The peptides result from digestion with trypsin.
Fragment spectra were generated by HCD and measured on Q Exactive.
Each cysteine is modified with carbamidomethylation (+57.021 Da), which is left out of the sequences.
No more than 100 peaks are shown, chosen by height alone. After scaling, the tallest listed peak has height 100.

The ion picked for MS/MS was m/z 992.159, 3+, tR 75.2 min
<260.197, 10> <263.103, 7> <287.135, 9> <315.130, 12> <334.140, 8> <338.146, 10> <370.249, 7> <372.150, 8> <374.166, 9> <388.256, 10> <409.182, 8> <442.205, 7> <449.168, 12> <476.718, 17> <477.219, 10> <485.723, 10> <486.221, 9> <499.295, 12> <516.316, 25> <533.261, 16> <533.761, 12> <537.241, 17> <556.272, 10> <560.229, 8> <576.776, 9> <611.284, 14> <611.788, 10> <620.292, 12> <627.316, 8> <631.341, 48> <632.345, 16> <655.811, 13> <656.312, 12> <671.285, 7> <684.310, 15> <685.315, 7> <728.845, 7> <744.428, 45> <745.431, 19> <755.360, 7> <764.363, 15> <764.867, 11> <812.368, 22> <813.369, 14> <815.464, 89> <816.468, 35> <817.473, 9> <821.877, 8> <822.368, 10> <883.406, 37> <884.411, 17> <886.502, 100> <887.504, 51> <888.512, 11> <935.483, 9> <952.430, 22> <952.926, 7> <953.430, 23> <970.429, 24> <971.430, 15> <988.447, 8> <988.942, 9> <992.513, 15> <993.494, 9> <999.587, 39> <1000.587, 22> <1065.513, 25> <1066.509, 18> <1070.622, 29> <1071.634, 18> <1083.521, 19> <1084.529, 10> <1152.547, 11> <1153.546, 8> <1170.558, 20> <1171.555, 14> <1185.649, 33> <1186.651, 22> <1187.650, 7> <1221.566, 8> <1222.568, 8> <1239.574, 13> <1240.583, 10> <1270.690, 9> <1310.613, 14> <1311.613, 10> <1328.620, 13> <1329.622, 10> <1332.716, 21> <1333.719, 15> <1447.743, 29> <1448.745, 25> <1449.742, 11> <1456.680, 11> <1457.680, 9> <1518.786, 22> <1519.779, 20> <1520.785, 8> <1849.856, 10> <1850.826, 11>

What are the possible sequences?
EAHAQFQASLSSAQADFDALAALDQQIK
P(correct): 0.99
Not ruled out: none close

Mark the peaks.
y2	260.197
y3	388.256
y4	516.316
y5	631.341
y6	744.428
y7	815.464
y8	886.502
y9	999.587
y10	1070.622
y11	1185.649
y12	1332.716
y13	1447.743
y14	1518.786
b3	338.146
b4	409.182
b5	537.241
b6	684.310
b7	812.368
b8	883.406
b8²⁺	442.205
b9	970.429
b9²⁺	485.723
b10	1083.521
b11	1170.558
b13	1328.620
b14	1456.680
b14²⁺	728.845
b15²⁺	764.363
b16²⁺	821.877
b19²⁺	988.447
y4-NH3	499.295
b9-H2O	952.430
b9-H2O²⁺	476.718
b10-H2O	1065.513
b10-H2O²⁺	533.261
b11-H2O	1152.547
b11-H2O²⁺	576.776
b12-H2O	1239.574
b12-H2O²⁺	620.292
b13-H2O	1310.613
b13-H2O²⁺	655.811
b15-H2O²⁺	755.360
b24-NH3²⁺	1221.566
a6	656.312
int. DF	263.103
int. QAS	287.135
int. QAD	315.130
int. ADF	334.140
int. DQQ	372.150
int. SSAQ	374.166
int. ADFD	449.168
b9-H2O²⁺+i	477.219
b9²⁺+i	486.221
b10-H2O²⁺+i	533.761
y5+i	632.345
b6+i	685.315
y6+i	745.431
b15²⁺+i	764.867
b7+i	813.369
y7+i	816.468
y7+2i	817.473
b8+i	884.411
y8+i	887.504
y8+2i	888.512
b9-H2O+i	953.430
b9+i	971.430
b19²⁺+i	988.942
y9+i	1000.587
b10-H2O+i	1066.509
y10+i	1071.634
b10+i	1084.529
b11-H2O+i	1153.546
b11+i	1171.555
y11+i	1186.651
y11+2i	1187.650
b12-H2O+i	1240.583
b13-H2O+i	1311.613
b13+i	1329.622
y12+i	1333.719
y13+i	1448.745
y13+2i	1449.742
b14+i	1457.680
y14+i	1519.779
y14+2i	1520.785

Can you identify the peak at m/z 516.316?
m/z 516.316 is labelled y4, which refers to the last 4 residues (QQIK), charge 1+.

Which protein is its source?
Spectrin alpha chain (PSYICH_LOCUS6512, A0A9P0G8J2), residues 2079 to 2106.

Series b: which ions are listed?
b3, b4, b5, b6, b7, b8, b9, b10, b11, b13, b14, b15, b16 and b19.

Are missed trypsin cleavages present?
Missed cleavages: none.